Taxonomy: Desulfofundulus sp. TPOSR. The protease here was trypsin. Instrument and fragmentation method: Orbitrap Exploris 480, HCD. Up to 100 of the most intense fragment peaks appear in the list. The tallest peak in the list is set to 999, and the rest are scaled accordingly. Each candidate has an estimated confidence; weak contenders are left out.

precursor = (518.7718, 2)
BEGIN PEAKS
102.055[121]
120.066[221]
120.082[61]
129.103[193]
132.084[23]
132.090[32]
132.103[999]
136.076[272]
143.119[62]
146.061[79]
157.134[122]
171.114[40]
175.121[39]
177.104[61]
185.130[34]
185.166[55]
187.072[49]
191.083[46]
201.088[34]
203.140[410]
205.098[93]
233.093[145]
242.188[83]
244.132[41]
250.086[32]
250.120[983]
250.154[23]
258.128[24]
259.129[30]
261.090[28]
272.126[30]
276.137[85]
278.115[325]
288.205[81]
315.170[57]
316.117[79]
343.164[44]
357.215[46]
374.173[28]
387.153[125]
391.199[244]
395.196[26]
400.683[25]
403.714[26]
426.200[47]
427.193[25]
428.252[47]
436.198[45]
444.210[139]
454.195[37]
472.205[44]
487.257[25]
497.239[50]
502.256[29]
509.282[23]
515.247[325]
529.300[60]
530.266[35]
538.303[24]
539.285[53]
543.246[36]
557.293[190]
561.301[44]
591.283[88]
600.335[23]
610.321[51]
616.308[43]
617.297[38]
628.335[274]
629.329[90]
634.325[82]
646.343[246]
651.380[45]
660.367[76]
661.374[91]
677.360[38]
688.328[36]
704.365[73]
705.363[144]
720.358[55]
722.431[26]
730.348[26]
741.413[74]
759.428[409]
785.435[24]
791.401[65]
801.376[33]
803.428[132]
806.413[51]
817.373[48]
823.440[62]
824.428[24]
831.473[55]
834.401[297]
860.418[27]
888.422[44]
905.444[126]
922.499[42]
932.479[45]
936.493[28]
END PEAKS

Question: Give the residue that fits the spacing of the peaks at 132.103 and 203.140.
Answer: Observed 71.037, residue mass 71.037, matched to alanine (A).

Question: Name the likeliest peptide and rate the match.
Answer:
* NYLKDAEAI (99%)

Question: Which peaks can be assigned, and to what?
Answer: imm(E) (102.055), y1 (132.103), imm(Y) (136.076), y2-18 (185.130), int DA (187.072), int AE (201.088), y2 (203.140), int LK (242.188), int KD (244.132), a2 (250.120), b2-17 (261.090), int AEA (272.126), b2 (278.115), int KDA (315.170), int DAE (316.117), int LKD (357.215), b3-17 (374.173), int DAEA (387.153), b3 (391.199), int LKDA (428.252), int KDAE (444.210), b5-18 (616.308), b5-17 (617.297), y6-18 (628.335), b5 (634.325), y6 (646.343), a6 (677.360), b6-17 (688.328), b6 (705.363), y7-18 (741.413), y7 (759.428), a7 (806.413), b7-17 (817.373), b7 (834.401), b8-17 (888.422), b8 (905.444), y8 (922.499)

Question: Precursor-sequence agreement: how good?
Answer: Theoretical m/z 518.7691; mass error +5.2 ppm.

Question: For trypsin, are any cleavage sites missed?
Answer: 1 in total, after K4.

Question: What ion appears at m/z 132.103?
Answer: m/z 132.103 is labelled y1, which refers to the last residue (I), charge 1+.

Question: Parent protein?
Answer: UPF0297 protein SAMN02745219_02281 (SAMN02745219_02281, A0A1M6ICZ7, Desulfofundulus thermosubterraneus), residues 81 to 89.